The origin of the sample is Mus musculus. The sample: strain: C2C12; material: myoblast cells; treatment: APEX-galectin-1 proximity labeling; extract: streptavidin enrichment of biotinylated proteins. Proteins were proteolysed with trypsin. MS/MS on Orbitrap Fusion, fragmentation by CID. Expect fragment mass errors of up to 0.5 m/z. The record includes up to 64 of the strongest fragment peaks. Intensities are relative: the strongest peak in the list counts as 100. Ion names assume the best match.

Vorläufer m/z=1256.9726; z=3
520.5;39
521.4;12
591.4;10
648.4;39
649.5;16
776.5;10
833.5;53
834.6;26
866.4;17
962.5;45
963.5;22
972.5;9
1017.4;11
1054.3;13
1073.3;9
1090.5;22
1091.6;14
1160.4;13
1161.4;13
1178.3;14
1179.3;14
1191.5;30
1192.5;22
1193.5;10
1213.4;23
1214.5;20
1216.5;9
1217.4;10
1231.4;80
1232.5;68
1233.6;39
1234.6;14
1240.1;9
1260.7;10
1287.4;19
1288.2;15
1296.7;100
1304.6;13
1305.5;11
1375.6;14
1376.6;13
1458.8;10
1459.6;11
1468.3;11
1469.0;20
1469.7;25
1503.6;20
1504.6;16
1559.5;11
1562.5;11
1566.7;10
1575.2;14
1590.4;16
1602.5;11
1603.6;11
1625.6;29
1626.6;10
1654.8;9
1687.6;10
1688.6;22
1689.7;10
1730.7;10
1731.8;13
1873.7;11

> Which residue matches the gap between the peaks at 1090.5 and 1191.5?
Spacing 101.0 -> threonine (T), residue mass 101.0.

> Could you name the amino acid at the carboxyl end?
That is lysine (K).

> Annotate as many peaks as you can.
{"520.5": "y3", "521.4": "y3 M+1", "591.4": "y4", "648.4": "y5", "649.5": "y5 M+1", "776.5": "y6", "833.5": "y7", "834.6": "y7 M+1", "962.5": "y8", "963.5": "y8 M+1", "972.5": "y17(2+)", "1090.5": "y9", "1091.6": "y9 M+1", "1191.5": "y10", "1192.5": "y10 M+1", "1231.4": "b12-H2O", "1232.5": "b12-H2O M+1", "1260.7": "y22(2+)", "1304.6": "y11", "1305.5": "y11 M+1", "1375.6": "y12", "1376.6": "y12 M+1", "1469.0": "b27(2+)", "1503.6": "y13", "1504.6": "y13 M+1", "1575.2": "y28(2+)", "1625.6": "b31(2+)", "1730.7": "y15", "1731.8": "y15 M+1"}

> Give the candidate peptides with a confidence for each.
1) TEGFSVTLDDLAPDTTYLVQVQALTQEGQGAGSK[TMT6plex], secure, 99%